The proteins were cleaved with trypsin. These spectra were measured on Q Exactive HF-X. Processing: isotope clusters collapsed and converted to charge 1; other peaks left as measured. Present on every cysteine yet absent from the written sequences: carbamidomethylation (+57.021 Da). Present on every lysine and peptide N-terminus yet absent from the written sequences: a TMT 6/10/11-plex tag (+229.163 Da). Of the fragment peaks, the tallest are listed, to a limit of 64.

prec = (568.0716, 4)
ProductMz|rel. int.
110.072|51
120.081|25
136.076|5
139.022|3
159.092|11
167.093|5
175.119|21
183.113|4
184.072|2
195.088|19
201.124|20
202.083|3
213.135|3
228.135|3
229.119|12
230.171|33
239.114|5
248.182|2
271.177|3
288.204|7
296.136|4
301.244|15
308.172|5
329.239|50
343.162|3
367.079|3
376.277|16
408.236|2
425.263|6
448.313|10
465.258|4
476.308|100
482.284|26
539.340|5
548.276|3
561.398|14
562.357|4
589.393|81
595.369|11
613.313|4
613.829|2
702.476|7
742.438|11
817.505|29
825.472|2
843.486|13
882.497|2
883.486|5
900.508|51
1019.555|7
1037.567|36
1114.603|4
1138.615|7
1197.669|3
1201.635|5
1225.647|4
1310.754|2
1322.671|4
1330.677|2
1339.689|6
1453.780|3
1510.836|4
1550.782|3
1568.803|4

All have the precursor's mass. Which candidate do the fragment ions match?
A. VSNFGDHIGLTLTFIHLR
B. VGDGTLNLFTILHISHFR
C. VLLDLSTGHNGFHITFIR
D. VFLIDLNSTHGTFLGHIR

VFLIDLNSTHGTFLGHIR, labeled D. Count of matched b and y ions: 5 for A, 2 for B, 3 for C and 18 for D.

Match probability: 99%
Interpreted peaks: 110.072 (Imm-H); 120.081 (Imm-F); 167.093 (int(HG-CO)); 175.119 (y1+); 184.072 (int(NS-H2O)); 195.088 (int(HG)); 201.124 (int(ID-CO)); 202.083 (int(NS)); 213.135 (y3++); 228.135 (int(LN)); 229.119 (int(ID)); 230.171 (intact tag); 239.114 (int(TH)); 271.177 (y2-NH3+); 288.204 (y2+); 296.136 (int(THG)); 301.244 (a1+); 308.172 (int(LGH)); 329.239 (b1+); 343.162 (int(DLN)); 408.236 (y3-NH3+); 425.263 (y3+); 448.313 (a2+); 465.258 (y4-NH3+); 476.308 (b2+); 482.284 (y4+); 561.398 (a3+); 589.393 (b3+); 595.369 (y5+); 702.476 (b4+); 742.438 (y6+); 817.505 (b5+); 825.472 (y7-H2O+); 843.486 (y7+); 882.497 (y8-H2O+); 883.486 (y8-NH3+); 900.508 (y8+); 1019.555 (y9-H2O+); 1037.567 (y9+); 1138.615 (y10+); 1225.647 (y11+); 1322.671 (y12-NH3+); 1339.689 (y12+); 1550.782 (y14-NH3+)